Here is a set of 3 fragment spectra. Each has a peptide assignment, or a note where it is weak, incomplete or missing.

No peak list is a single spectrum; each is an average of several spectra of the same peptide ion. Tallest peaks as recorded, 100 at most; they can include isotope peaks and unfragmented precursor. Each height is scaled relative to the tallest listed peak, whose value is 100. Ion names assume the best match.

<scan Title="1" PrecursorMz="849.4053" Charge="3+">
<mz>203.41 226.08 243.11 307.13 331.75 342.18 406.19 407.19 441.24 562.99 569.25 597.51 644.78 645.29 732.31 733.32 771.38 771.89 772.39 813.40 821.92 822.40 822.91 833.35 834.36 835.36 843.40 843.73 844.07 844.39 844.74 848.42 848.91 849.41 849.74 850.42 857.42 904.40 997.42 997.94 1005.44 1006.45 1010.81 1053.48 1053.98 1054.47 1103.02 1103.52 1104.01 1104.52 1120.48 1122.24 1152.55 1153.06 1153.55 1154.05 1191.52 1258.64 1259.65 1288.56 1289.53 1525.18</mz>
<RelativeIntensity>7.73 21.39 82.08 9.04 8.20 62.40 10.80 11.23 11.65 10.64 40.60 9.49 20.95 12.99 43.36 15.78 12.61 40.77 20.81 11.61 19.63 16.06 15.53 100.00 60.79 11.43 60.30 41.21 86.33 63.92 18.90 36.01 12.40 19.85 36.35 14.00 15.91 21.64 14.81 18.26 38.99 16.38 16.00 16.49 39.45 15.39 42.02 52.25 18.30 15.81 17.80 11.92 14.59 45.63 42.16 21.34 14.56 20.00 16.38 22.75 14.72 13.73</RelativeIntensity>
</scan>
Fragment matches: 226.08 -> b2-NH3; 243.11 -> b2; 342.18 -> b3; 406.19 -> y3; 441.24 -> b4; 569.25 -> y4; 644.78 -> y11++; 645.29 -> y11++ isotope; 732.31 -> y5; 733.32 -> y5 isotope; 771.38 -> b14++; 813.40 -> b15-NH3++; 821.92 -> b15++; 833.35 -> y6; 834.36 -> y6 isotope; 835.36 -> y6 2nd isotope; 843.40 -> p-H2O+++; 843.73 -> p-H2O+++ isotope; 844.07 -> p-H2O+++ 2nd isotope; 844.39 -> p-H2O+++ 3rd isotope; 849.41 -> p+++; 849.74 -> p+++ isotope; 857.42 -> b16++; 904.40 -> y7; 1005.44 -> y8; 1006.45 -> y8 isotope; 1053.48 -> y18++; 1053.98 -> y18++ isotope; 1054.47 -> y18++ 2nd isotope; 1103.02 -> y19++; 1103.52 -> y19++ isotope; 1104.01 -> y19++ 2nd isotope; 1104.52 -> y19++ 3rd isotope; 1120.48 -> y9; 1152.55 -> y20++; 1191.52 -> y10; 1258.64 -> b11; 1259.65 -> b11 isotope; 1288.56 -> y11
Possible identities:
#1 NQVVLK[Oxidation]VTNMDPADTATYYC[Carbamidomethyl]AR (0.99)
Chemical formula: C108H172N30O37S2
Explained intensity: 74%
Bonds covered: 12 of 21

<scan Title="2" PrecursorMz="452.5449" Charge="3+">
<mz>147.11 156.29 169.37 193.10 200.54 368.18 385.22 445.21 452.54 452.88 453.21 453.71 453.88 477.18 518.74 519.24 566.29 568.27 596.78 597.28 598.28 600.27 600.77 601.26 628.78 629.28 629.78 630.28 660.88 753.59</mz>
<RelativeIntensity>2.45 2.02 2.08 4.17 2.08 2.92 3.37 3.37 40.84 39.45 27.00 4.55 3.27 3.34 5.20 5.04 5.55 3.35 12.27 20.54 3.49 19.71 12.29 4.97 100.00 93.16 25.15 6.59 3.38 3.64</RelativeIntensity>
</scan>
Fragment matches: 147.11 -> y1; 368.18 -> y5-NH3++; 385.22 -> y3-H2O; 445.21 -> y6++; 452.54 -> p+++; 452.88 -> p+++ isotope; 453.21 -> p+++ 2nd isotope; 518.74 -> y7++; 519.24 -> y7++ isotope; 566.29 -> y4; 568.27 -> y8-CH4SO++; 596.78 -> y9-CH4SO++; 600.27 -> y8++; 600.77 -> y8++ isotope; 601.26 -> y8++ 2nd isotope; 628.78 -> y9++; 629.28 -> y9++ isotope; 629.78 -> y9++ 2nd isotope; 630.28 -> y9++ 3rd isotope
Possible identities:
#1 VGYM[Oxidation]HWYQQK (0.95)
Chemical formula: C63H86N16O16S
Explained intensity: 89%
Bonds covered: 6 of 9

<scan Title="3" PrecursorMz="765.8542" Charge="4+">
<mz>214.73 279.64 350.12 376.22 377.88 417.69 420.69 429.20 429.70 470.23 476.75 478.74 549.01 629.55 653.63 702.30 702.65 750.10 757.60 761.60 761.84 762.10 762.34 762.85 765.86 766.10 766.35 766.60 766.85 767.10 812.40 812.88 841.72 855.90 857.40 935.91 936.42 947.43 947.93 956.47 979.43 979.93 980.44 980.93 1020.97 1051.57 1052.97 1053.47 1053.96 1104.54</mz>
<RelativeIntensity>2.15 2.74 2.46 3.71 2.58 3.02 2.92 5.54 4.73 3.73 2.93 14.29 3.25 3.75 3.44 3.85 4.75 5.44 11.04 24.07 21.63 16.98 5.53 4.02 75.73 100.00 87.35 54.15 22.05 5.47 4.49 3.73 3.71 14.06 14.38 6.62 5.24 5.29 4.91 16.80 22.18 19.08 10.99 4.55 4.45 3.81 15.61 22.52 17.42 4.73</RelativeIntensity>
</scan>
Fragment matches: 279.64 -> b4++; 376.22 -> y3; 420.69 -> b7-NH3++; 429.20 -> b7++; 429.70 -> b7++ isotope; 470.23 -> b8-NH3++; 478.74 -> b8++; 702.30 -> y17+++; 702.65 -> y17+++ isotope; 761.60 -> p-NH3++++; 765.86 -> p++++; 766.10 -> p++++ isotope; 766.35 -> p++++ 2nd isotope; 766.60 -> p++++ 3rd isotope; 812.40 -> y13++; 855.90 -> y14++; 857.40 -> b7; 935.91 -> y15++; 936.42 -> y15++ isotope; 947.43 -> y16-CH4SO++; 947.93 -> y16-CH4SO++ isotope; 956.47 -> b8; 979.43 -> y16++; 979.93 -> y16++ isotope; 980.44 -> y16++ 2nd isotope; 980.93 -> y16++ 3rd isotope; 1020.97 -> y17-CH4SO++; 1052.97 -> y17++; 1053.47 -> y17++ isotope; 1053.96 -> y17++ 2nd isotope
Possible identities:
#1 SRWQQGNVFSC[Carbamidomethyl]SVM[Oxidation]HEALHNHYTQK (0.55)
#2 SRWQQGNVFSC[Carbamidomethyl]SVMHEALH[Oxidation]NHYTQK (0.10)
#3 SRWQQGNVFSC[Carbamidomethyl]SVMHEALHNH[Oxidation]YTQK (0.10)
#4 SRWQQGNVFSC[Carbamidomethyl]SVMH[Oxidation]EALHNHYTQK (0.10)
Positional isomers that this scan does not fully resolve.

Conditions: Which fragmentation method? HCD.